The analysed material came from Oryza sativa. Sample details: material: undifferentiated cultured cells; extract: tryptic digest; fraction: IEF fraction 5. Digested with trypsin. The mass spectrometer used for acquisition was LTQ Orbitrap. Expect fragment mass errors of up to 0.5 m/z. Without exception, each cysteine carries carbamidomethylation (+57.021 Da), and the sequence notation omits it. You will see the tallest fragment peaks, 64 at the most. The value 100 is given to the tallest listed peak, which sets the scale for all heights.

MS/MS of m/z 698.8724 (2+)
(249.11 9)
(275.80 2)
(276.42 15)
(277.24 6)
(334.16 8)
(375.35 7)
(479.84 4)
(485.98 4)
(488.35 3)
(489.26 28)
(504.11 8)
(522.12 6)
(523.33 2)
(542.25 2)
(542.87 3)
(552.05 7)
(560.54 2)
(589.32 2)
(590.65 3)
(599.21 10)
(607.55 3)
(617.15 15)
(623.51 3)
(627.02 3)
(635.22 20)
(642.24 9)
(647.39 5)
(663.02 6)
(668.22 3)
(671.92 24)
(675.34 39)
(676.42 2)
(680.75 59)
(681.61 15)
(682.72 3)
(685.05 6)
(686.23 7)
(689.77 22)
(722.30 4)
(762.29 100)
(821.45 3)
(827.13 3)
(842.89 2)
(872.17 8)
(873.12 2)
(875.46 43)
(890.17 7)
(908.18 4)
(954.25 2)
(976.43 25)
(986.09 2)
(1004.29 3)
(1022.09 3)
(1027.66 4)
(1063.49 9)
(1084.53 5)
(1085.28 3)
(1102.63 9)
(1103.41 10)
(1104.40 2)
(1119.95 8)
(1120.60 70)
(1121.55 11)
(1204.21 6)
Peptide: LYGSTLSWNVTR
P(correct): 99%
Modified residues: none | Calculated monoisotopic mass: 1395.7147 Da | Precursor mass error: +11.1 ppm | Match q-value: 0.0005 | From protein: Probable glutathione S-transferase GSTF2 (GSTF2, O82451) | Protein's organism: Oryza sativa | Measured neutral mass: 1395.730 Da | Stretches of unproven order: T11-R12
Explained peaks: y6 (762.29) | y10 (1120.60) | y7 (875.46) | y5 (675.34) | y4 (489.26) | y8 (976.43) | prec-H2O++ (689.77) | b6 (635.22) | b10 (1121.55) | b10-H2O or y10-NH3 (1103.41) | y9 (1063.49) | y11++ (642.24) | a2 (249.11) | y10-H2O (1102.63) | b3 (334.16) | y3 (375.35) | b5 (522.12) | b7 (722.30) | y5 13C (676.42)